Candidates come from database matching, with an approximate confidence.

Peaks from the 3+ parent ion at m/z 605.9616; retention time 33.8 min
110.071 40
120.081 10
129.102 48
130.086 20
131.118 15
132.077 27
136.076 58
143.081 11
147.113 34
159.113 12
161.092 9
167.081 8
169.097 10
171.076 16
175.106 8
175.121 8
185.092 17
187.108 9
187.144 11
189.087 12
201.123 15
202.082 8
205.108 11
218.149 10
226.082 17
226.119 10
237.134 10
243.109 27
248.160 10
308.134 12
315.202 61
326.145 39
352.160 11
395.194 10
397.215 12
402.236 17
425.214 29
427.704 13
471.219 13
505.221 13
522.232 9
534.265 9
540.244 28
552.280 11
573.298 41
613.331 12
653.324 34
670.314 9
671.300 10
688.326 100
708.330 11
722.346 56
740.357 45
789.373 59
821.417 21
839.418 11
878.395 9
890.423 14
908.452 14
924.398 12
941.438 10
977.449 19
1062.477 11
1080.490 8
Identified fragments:
110.071,imm. H
129.102,y1-18
130.086,y1-17
147.113,y1
159.113,internal-SV-28
161.092,a2
167.081,internal-SP-18
169.097,internal-PA
171.076,b2-18
185.092,internal-SP
187.108,internal-SV
189.087,b2
201.123,y2-17
202.082,internal-NS
218.149,y2
237.134,internal-HV
308.134,b3-18
315.202,y3
326.145,b3
352.160,internal-HVD
395.194,y8(2+)
402.236,y4
425.214,b4
522.232,b5-18
540.244,b5
573.298,y6
653.324,b6
670.314,y7-18
671.300,y7-17
688.326,y7
722.346,b7-18
740.357,b7
789.373,y8
821.417,b8-18
839.418,b8
890.423,y9
908.452,b9-18
977.449,y10
Peptide: TSHVDLSVSTTN(deam)GNSPAK
Estimated probability: 0.98
Alternatives: none
Modified residues: deamidation on N12 | Chemical formula: C74H122N22O31 | Calculated monoisotopic mass: 1814.8646 Da | Share of listed intensity explained: 72%

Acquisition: Source organism: Drosophila melanogaster. The sample was digested using trypsin. Tandem mass spectra were obtained on Q Exactive by means of HCD fragmentation.